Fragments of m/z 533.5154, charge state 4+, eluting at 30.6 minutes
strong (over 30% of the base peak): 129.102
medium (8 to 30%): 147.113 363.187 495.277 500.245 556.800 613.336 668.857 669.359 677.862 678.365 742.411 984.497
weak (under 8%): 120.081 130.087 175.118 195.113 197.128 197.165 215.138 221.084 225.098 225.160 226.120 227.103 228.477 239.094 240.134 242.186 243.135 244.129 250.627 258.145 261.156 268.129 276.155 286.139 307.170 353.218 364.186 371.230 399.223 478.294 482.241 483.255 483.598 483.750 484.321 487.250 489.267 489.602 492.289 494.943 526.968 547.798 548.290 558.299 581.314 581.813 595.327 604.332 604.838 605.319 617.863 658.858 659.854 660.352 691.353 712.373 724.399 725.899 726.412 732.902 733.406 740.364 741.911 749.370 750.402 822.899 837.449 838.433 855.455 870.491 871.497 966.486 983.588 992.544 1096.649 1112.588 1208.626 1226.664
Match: RKEGTSVLEHTSDGFPENK
Confidence in the match: 0.90
Formula: C90H143N27O33; Theoretical neutral mass: 2130.0342 Da; Organism: Homo sapiens; Measured neutral mass: 2130.032 Da; Stretches of unproven order: R1-L8, E9-G14, P16-E17
Annotated peaks: 147.11 [y1 +K]; 261.16 [y2 +N]; 487.25 [y4 +PE]; 244.13 [y4^2]; 871.50 [b8]; 749.37 [b14^2]; 822.90 [b15^2 +F]; 129.10 [y1-H2O]; 130.09 [y1-NH3]; 740.36 [b14-H2O^2]; 120.08 [imm(F)]
Probably mixed in: LKEIKEELLHSEK, 3+, precursor 532.64. Ions: 242.19 [b2]; 276.16 [y2]; 363.19 [y3]; 371.23 [b3]; 500.25 [y4]; 726.41 [y6]; 855.46 [y7]; 870.49 [b7]; 984.50 [y8]; 1112.59 [y9]

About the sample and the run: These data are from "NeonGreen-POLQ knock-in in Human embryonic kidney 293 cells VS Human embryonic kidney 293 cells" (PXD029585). Taxonomy: Homo sapiens. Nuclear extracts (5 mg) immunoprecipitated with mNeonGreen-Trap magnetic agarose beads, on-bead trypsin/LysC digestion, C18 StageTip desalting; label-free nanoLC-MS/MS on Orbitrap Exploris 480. Sample details: strain: HEK-293T; material: nuclear extract; extract: mNeonGreen-Trap immunoprecipitation. Cleavage enzyme: trypsin. Spectra were recorded on Orbitrap Exploris 480 using HCD fragmentation.